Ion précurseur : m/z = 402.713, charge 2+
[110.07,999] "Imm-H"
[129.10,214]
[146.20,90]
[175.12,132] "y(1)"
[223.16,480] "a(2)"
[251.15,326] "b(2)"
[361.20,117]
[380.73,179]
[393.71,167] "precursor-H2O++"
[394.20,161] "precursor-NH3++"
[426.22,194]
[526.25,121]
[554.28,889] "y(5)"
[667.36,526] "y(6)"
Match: HLHNGAR
P(correct): 90%
Molecular formula: C33H53N15O9 | Calculated mass: 803.4151 Da | Backbone bonds with an ion: 3 of 6 | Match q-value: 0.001 | From protein: Protein APCDD1 (APCDD1, Q8J025) | Protein positions: 58-64 | Precursor neutral mass: 803.411 Da | Order taken from the database: H3-A6

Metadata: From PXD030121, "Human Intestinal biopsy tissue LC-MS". The sample originates from Homo sapiens. Sample conditions: material: colon biopsy tissue; clinical group: severe ulcerative colitis; treatment: none (no infliximab history). Digestion: trypsin. Mass spectrometer: Orbitrap Exploris 480. Fragmentation method: HCD.